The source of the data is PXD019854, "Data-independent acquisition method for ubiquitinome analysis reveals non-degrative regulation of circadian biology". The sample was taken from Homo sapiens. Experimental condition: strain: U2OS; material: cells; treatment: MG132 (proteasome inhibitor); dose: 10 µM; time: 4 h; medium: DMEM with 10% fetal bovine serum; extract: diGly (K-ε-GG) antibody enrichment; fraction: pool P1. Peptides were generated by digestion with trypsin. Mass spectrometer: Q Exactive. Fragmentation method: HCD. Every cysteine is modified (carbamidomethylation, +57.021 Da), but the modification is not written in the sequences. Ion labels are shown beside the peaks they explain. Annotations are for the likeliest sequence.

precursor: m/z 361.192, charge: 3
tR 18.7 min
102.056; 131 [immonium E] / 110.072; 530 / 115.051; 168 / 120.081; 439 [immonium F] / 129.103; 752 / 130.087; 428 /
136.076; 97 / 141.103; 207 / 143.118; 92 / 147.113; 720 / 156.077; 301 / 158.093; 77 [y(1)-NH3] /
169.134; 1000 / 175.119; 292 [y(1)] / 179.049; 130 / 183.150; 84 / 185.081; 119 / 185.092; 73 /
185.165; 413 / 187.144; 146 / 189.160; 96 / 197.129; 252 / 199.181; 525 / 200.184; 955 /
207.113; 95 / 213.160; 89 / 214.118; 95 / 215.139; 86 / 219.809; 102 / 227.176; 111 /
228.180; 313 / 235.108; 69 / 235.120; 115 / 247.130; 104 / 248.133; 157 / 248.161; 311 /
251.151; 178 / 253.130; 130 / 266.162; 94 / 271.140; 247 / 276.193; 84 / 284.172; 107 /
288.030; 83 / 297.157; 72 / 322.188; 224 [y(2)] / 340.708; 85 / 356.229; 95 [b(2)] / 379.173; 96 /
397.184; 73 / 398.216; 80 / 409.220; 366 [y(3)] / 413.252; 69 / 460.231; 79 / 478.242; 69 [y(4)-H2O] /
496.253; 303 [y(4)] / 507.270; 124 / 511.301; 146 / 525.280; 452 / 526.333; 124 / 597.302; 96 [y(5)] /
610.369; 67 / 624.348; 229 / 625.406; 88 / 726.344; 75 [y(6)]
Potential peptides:
  LK[GG]ETSSFR: 90%
Molecular formula: C46H76N14O16
Matched intensity: 16%
Cleavages seen: 6 of 7
Protein match: Microtubule-actin cross-linking factor 1, isoforms 1/2/3/4/5 (MACF1, Q9UPN3)
Organism: Homo sapiens
Precursor neutral mass: 1080.554 Da
Residues whose order the peaks leave open: L1-K2